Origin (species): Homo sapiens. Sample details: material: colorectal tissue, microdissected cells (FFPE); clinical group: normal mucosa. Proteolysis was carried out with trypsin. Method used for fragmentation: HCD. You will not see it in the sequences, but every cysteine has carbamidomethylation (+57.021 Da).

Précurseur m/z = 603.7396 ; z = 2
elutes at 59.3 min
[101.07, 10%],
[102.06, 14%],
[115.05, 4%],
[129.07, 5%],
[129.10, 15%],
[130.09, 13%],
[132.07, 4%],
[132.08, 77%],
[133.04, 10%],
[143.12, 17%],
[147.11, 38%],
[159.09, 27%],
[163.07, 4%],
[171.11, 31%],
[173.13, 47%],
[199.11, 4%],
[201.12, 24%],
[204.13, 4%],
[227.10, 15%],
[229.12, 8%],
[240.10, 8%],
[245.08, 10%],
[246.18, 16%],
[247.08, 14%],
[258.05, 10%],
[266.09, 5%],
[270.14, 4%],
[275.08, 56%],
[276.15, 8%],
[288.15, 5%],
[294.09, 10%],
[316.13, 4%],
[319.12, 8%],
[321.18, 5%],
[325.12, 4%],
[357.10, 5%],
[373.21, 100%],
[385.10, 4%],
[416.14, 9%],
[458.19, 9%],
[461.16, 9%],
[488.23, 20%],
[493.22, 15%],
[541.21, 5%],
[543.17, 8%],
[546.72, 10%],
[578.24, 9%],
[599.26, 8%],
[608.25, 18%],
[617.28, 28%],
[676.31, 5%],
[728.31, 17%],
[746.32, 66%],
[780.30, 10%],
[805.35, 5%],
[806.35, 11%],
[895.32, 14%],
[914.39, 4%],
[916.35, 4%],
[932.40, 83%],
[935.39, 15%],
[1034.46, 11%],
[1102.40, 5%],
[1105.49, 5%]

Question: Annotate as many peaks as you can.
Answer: y1 = 147.11 | y2 = 276.15 | y3 = 373.21 | y4 = 488.23 | y5 = 617.28 | y6 = 746.32 | y7 = 932.40 | y8^2 = 546.72 | b2 = 275.08 | b3 = 461.16 | y1-18 = 129.10 | y1-17 = 130.09 | y5-18 = 599.26 | y6-18 = 728.31 | y7-18 = 914.39 | y7-17^2 = 458.19 | b2-17 = 258.05 | a2 = 247.08 | PE-28 internal = 199.11 | PE internal = 227.10 | ED internal = 245.08 | WE internal = 316.13 | imm(E) = 102.06 | imm(C(cam)) = 133.04 | imm(W) = 159.09

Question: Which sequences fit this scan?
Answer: NCWEEDPEK, probability 99%

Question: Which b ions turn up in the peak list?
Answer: b2 and b3.

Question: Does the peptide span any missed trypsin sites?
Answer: None.

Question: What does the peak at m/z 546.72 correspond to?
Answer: Ion: y8^2. m/z: 546.72. Corresponds to the last 8 residues (CWEEDPEK), charge 2+.

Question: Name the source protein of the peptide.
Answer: Guanylyl cyclase C (GUCY2C, P25092), residues 726 to 734.